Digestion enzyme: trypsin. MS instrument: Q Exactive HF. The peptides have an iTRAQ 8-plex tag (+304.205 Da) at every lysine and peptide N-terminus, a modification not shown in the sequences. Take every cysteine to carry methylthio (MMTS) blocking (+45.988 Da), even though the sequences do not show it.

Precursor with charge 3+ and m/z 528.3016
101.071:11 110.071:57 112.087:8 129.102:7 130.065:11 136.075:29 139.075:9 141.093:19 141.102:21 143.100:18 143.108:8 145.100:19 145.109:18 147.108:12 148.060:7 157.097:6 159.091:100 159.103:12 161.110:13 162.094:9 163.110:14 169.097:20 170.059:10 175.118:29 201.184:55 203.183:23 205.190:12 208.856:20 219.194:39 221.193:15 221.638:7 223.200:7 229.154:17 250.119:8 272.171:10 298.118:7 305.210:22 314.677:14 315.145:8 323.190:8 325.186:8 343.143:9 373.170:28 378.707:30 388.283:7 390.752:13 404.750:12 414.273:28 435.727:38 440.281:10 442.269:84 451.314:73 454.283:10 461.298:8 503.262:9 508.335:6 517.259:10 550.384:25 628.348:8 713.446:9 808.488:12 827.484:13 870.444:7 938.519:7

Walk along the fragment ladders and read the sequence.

Precursor at m/z 528.3016 and 3+, hence neutral mass 1581.883 Da.

Here is the y series, read from the C-terminus and starting from water plus a proton (19.018):
y1 451.314: +432.296 = K(+304.21)
y2 550.384: +99.070 = V
y3 713.446: +163.062 = Y
y4 827.484: +114.038 = N
Interval from the last y ion to the full peptide (MH+): 755.41 = a gap that this step does not resolve

The b ions, taken from the N-terminus, build up from a proton (1.007):
b1 442.269: +441.262 = H with the terminal +304.21
b2 628.348: +186.079 = W
b4 870.444: +242.096 = possibly N + Q
Spacing between the final b ion and MH+ minus water: 694.44 = a gap that this step does not resolve

Across the two ladders, b 628.348 to the complement of y 827.484: 128.07 = Q

Assigned peptide HWQNYVK, theoretical mass 1581.888 Da.

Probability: 99%
Fragment assignments: 101.07 imm Q, 110.07 imm H, 136.08 imm Y, 159.09 imm W, 221.64 b1^2+, 305.21 intact tag, 314.68 b2^2+, 315.15 WQ internal, 378.71 b3^2+, 414.27 a1, 435.73 b4^2+, 442.27 b1, 451.31 y1, 517.26 b5^2+, 550.38 y2, 628.35 b2, 713.45 y3, 827.48 y4, 870.44 b4, 938.52 y5-NH3